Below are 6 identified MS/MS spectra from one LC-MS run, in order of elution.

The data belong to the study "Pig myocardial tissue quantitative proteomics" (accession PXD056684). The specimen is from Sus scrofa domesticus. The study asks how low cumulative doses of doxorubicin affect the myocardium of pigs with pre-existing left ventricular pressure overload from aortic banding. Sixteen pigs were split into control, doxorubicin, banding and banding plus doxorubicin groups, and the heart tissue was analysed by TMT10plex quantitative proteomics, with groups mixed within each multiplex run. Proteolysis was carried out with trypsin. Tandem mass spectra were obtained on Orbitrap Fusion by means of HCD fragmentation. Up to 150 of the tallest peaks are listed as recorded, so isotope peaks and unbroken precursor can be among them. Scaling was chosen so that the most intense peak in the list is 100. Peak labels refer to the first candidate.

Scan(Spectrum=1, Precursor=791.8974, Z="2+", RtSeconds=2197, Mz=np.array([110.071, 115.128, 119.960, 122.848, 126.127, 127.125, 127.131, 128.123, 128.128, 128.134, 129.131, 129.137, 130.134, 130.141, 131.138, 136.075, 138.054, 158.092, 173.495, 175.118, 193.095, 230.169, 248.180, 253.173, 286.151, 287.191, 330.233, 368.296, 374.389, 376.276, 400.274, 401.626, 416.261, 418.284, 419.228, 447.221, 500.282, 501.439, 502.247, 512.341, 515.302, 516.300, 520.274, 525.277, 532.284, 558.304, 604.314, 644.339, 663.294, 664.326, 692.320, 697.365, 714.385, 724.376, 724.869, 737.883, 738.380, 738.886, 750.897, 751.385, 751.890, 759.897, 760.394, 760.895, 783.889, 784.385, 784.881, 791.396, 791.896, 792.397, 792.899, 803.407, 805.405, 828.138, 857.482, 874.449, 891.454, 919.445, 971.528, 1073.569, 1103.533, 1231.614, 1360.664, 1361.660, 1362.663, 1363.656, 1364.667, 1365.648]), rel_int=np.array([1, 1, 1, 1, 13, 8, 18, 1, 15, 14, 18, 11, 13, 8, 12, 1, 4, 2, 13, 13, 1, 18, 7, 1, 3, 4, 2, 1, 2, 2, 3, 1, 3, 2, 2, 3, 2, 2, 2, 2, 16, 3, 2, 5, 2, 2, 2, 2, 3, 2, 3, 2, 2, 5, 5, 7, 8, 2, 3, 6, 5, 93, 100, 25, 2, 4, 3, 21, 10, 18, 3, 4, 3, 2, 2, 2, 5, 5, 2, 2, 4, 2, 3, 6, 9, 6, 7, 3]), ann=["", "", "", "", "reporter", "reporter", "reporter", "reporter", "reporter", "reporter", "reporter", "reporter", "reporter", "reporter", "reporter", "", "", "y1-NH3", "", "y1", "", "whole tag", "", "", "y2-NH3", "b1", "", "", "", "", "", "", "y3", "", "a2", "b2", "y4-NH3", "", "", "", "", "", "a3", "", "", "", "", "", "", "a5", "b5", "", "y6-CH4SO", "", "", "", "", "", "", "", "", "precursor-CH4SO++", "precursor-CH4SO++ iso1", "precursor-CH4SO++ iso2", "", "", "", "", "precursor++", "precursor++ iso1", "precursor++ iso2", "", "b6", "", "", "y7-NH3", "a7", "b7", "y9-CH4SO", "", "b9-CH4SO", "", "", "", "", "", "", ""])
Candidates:
1. [TMT6plex]-GC[Carbamidomethyl]TGSLNM[Oxidation]TLQR (90%)

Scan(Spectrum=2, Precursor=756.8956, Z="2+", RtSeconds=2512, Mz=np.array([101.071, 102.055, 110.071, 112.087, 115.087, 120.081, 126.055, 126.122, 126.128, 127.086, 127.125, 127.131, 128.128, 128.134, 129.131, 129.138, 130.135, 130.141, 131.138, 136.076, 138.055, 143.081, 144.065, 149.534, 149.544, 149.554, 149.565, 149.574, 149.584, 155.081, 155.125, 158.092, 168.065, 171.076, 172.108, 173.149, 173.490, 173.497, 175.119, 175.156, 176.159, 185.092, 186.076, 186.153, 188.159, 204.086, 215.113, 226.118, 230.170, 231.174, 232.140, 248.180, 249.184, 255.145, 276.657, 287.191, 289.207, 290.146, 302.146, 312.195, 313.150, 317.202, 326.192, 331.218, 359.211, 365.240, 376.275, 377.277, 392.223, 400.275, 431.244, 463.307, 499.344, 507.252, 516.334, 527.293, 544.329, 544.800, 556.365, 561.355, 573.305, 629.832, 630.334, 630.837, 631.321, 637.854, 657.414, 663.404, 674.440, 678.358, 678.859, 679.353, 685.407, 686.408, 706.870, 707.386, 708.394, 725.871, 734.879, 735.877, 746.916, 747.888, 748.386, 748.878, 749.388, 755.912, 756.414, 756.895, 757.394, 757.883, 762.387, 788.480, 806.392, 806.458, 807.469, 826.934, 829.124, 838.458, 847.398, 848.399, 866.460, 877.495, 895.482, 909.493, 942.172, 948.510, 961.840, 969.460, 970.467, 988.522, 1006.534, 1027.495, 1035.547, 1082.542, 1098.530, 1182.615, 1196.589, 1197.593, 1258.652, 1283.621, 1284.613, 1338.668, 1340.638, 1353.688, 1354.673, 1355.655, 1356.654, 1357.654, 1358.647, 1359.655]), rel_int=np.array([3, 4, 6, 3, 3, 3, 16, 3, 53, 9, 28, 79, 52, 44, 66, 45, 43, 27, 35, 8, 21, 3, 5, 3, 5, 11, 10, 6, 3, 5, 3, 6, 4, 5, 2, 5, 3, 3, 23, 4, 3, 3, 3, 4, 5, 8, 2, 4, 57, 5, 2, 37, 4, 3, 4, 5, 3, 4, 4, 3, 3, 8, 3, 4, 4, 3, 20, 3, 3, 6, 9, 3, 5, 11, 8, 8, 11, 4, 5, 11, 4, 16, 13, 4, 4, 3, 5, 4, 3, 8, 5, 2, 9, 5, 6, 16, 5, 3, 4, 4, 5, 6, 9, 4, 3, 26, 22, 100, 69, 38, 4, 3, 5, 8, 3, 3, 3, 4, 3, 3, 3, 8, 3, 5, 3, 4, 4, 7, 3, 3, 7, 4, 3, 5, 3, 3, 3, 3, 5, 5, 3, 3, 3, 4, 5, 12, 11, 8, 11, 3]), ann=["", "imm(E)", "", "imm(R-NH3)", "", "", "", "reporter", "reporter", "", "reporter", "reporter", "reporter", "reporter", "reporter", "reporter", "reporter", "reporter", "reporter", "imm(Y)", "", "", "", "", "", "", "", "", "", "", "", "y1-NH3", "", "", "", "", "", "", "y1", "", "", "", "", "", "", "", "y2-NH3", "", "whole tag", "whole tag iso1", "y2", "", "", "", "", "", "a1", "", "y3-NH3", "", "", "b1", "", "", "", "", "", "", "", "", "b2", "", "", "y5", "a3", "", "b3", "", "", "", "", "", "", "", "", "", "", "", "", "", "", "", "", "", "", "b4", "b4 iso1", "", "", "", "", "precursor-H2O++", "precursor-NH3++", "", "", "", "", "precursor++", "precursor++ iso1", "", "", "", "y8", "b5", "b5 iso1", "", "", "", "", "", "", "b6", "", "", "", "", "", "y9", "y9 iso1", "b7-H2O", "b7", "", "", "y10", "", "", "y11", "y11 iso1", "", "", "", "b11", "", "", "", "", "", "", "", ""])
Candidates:
1. [TMT6plex]-SNLYVAESTSGR (99%)

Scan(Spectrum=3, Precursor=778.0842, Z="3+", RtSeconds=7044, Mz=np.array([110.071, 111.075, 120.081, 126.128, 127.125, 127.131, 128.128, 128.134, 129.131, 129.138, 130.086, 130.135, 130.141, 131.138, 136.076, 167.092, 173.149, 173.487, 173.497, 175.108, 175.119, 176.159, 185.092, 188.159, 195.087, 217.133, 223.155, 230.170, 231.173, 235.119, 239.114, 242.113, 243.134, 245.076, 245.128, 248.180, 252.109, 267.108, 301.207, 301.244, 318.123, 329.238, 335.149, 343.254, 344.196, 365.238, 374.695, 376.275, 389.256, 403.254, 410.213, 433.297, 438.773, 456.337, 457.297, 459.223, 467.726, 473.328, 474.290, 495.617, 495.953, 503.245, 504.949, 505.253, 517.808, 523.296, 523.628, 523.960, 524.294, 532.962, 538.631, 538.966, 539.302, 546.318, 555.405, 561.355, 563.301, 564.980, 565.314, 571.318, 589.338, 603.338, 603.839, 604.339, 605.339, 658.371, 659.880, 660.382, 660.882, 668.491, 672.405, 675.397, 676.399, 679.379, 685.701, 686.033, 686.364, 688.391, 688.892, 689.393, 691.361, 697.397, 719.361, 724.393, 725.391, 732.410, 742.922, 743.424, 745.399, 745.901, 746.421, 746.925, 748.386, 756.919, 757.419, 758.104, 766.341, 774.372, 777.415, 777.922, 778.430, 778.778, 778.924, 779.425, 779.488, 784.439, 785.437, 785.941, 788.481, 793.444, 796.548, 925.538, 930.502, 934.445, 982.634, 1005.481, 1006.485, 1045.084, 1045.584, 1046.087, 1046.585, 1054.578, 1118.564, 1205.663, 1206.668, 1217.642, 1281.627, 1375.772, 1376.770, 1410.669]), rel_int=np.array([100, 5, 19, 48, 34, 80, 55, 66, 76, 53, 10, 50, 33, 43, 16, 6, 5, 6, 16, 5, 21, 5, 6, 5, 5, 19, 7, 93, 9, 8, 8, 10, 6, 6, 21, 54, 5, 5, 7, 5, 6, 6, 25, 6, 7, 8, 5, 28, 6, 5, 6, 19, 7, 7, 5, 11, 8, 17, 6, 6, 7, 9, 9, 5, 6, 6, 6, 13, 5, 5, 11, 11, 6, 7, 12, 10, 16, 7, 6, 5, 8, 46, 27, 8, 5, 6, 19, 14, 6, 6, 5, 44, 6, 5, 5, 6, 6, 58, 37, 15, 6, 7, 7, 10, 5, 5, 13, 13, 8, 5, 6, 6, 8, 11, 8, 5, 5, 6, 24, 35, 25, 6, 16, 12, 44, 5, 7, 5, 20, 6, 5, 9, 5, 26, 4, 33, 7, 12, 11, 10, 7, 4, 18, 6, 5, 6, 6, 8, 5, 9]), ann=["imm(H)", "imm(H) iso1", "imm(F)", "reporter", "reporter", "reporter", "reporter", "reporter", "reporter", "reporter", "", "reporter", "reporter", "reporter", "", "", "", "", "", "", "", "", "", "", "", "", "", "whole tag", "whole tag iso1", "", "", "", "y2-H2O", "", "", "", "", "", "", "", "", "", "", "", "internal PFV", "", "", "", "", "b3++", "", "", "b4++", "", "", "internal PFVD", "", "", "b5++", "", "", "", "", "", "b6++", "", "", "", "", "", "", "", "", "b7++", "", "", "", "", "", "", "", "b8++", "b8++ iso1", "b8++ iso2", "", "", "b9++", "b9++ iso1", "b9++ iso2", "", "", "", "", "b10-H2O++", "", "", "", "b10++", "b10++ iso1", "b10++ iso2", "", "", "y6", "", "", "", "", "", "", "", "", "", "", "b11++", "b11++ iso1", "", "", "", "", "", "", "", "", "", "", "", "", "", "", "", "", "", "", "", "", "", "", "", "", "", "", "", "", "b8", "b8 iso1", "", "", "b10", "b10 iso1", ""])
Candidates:
1. [TMT6plex]-K[TMT6plex]SMAASGNLGHTPFVDEL (99%)

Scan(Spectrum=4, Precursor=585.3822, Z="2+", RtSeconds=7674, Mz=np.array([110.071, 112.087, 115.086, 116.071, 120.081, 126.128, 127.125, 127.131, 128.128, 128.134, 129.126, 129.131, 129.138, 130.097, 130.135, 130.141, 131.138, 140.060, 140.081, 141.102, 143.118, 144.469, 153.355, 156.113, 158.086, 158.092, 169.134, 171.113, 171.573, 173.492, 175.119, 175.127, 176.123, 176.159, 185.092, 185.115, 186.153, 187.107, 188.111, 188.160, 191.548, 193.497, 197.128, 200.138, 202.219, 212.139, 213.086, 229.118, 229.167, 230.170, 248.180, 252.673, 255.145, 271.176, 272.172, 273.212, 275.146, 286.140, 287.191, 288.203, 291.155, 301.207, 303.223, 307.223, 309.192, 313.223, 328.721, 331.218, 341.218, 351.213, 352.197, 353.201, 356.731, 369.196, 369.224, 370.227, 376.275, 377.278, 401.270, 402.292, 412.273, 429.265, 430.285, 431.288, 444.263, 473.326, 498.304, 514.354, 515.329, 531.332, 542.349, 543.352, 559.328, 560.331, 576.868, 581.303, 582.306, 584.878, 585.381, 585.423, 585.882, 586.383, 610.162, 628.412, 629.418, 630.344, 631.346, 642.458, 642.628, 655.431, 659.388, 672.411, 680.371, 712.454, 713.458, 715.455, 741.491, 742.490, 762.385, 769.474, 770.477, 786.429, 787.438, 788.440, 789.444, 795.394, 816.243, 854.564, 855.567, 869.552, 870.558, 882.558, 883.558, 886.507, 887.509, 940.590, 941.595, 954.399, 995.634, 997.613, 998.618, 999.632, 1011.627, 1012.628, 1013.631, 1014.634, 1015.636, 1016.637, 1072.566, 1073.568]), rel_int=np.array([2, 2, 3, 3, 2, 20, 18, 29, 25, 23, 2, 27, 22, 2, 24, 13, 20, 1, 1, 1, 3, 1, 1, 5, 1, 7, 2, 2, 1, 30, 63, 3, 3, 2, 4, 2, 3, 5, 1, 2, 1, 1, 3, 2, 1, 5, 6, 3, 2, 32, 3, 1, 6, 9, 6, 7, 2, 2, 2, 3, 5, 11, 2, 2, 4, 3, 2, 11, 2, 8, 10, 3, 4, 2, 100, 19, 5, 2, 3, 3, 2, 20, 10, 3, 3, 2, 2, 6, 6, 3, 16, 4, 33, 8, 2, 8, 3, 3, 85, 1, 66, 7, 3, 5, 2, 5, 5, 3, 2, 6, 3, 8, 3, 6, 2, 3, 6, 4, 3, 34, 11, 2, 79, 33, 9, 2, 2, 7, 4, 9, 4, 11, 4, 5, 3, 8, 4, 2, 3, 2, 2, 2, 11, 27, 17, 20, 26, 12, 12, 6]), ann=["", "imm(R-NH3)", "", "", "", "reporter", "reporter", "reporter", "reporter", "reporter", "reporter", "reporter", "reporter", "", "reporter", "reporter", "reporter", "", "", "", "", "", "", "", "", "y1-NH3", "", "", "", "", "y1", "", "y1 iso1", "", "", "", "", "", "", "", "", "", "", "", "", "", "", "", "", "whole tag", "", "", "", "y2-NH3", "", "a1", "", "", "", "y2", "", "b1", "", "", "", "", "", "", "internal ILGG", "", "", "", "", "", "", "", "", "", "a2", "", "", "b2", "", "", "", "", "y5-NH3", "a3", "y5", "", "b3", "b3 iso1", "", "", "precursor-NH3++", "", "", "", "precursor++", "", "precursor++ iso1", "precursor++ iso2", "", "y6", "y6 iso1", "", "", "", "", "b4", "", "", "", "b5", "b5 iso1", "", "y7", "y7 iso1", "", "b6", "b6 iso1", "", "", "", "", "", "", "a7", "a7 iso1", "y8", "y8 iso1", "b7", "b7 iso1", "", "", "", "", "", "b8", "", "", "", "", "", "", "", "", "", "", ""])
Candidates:
1. [TMT6plex]-AQILGGILR (99%)
Probably mixed in: [TMT6plex]-TVELDVADVPDPPR (3+), giving 272.172 is y2; 369.224 is y3; 430.285 is b2; 559.328 is b3; 581.303 is y5; 672.411 is b4; 680.371 is y6; 787.438 is b5; 795.394 is y7; 886.507 is b6; 1072.566 is b8

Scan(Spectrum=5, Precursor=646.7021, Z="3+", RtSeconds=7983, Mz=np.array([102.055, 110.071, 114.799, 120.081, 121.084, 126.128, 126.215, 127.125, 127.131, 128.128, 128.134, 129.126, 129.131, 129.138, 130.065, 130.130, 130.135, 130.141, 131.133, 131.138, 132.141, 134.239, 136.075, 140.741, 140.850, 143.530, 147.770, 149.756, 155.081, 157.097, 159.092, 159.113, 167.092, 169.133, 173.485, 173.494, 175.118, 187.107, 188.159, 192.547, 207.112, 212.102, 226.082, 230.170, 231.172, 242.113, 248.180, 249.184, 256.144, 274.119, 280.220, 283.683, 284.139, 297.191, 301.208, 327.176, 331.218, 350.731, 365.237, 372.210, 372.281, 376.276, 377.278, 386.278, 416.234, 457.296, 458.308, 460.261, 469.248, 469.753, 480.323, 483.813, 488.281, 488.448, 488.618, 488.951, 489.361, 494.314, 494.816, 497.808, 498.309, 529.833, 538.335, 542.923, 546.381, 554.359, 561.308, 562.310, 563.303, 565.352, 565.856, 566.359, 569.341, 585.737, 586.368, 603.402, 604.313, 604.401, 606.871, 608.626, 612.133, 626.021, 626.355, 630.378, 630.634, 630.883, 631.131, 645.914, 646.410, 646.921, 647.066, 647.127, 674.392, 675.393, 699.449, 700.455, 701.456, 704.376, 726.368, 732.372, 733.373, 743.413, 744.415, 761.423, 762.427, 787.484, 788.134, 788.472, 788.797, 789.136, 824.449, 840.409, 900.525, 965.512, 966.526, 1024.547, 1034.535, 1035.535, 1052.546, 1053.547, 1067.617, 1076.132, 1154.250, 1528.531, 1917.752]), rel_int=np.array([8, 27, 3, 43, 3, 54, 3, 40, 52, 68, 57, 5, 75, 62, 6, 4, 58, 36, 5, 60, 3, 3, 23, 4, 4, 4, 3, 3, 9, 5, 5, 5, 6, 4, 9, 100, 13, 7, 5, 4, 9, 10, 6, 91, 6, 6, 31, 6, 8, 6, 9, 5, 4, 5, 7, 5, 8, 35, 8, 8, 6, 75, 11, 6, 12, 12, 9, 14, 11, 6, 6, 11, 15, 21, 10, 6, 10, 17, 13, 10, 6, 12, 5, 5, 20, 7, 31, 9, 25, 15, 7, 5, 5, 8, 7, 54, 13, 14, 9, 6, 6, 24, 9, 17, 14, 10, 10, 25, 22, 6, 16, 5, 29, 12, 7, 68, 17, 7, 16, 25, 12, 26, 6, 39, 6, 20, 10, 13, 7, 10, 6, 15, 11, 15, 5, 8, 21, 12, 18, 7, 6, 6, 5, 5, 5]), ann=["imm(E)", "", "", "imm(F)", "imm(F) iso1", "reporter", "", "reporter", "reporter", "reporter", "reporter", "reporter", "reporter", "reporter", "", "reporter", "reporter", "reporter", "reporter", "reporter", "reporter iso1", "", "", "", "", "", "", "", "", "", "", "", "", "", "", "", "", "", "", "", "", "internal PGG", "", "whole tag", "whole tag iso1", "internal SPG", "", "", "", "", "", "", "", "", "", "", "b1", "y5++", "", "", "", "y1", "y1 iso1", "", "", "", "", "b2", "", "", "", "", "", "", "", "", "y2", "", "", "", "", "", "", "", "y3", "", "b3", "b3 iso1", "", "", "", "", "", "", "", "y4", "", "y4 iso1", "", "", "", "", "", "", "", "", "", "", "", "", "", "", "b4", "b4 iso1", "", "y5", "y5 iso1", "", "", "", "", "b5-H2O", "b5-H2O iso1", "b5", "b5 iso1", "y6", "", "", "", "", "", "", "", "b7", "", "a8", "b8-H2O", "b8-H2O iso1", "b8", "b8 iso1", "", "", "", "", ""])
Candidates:
1. [TMT6plex]-TETISFGSVSPGGIK[TMT6plex] (99%)

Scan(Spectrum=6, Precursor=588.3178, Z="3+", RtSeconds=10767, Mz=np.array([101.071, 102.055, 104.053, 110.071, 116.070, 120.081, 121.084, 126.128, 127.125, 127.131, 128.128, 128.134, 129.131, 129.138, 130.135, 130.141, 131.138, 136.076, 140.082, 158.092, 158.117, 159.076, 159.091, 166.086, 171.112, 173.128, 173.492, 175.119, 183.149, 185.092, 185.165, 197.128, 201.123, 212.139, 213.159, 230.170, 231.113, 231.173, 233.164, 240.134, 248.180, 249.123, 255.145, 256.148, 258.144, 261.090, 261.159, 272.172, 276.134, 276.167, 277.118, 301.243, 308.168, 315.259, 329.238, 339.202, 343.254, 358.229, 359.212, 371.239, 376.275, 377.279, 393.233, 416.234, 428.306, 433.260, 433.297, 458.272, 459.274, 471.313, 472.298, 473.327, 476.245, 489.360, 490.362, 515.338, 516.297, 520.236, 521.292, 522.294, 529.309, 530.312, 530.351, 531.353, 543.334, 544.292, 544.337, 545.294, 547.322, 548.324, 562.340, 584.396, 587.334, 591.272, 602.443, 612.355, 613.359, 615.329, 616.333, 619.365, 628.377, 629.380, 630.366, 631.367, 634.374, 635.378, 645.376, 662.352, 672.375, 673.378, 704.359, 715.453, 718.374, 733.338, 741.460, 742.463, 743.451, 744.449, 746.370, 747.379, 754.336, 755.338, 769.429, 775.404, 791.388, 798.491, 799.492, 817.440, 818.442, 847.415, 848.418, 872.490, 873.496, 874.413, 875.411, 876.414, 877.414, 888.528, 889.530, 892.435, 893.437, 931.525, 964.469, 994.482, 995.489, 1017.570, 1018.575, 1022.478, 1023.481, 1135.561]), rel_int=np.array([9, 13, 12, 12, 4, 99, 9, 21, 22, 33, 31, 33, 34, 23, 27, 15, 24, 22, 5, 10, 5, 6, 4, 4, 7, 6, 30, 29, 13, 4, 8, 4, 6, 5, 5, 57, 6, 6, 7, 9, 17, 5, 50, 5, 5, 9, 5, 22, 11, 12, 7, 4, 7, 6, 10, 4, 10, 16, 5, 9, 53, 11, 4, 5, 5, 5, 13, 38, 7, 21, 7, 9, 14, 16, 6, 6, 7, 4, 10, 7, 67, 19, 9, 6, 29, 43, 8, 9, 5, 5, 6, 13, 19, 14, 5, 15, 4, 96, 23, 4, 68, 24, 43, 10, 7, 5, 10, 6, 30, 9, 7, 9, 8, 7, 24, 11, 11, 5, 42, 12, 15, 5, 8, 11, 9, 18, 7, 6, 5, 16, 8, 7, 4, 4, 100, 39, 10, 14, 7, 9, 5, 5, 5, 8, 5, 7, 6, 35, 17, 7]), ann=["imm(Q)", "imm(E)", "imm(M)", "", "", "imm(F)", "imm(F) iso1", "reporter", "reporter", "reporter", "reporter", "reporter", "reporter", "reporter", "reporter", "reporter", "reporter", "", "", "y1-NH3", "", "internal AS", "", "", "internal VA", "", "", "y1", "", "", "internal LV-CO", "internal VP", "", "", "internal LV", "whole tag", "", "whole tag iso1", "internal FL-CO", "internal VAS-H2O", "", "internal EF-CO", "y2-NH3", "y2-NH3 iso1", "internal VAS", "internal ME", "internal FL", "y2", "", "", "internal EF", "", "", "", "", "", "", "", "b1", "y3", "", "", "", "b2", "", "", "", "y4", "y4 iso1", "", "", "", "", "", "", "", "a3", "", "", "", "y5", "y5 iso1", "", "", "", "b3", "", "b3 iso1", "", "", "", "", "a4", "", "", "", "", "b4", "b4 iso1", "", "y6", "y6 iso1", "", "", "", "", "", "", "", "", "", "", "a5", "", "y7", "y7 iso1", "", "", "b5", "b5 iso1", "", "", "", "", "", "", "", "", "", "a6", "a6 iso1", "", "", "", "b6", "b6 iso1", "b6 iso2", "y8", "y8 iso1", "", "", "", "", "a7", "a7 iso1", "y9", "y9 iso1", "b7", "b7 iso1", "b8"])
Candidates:
1. [TMT6plex]-EGQAMEFLVASVPR (99%)